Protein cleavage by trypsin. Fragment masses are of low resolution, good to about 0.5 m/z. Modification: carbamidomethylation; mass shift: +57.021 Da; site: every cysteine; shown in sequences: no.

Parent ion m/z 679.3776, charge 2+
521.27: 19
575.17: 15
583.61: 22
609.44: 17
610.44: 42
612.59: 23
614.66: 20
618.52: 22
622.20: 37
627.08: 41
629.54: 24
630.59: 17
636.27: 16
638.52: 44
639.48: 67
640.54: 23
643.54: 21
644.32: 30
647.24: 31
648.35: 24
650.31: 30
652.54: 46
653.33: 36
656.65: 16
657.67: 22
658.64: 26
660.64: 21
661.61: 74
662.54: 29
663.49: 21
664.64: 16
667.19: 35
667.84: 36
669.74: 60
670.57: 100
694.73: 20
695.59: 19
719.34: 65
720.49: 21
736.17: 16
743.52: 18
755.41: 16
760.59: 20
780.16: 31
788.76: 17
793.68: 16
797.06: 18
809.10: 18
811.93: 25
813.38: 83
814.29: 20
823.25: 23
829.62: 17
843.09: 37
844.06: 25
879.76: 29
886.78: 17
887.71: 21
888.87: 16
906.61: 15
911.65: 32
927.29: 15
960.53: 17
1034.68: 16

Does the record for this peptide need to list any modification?
None to report.

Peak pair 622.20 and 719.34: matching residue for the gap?
Difference 97.14, in line with proline (P) (residue mass 97.05).

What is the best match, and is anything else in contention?
KLGINLPGLGAMSS
Reliability: near certain, 99%
Runners-up: none close

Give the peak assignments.
y7: 622.20
y8: 719.34
b6: 639.48
b9: 906.61
b11: 1034.68
precursor-H2O(2+): 670.57
b6 isotope: 640.54
y8 isotope: 720.49

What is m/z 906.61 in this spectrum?
The m/z 906.61 peak is b9, meaning the first 9 residues (KLGINLPGL), charge 1+.

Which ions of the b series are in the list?
b6, b9 and b11.

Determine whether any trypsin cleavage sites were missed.
The sequence shows 1: after K1.

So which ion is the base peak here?
The peak at m/z 670.57 is precursor-H2O(2+): the whole peptide after loss of water.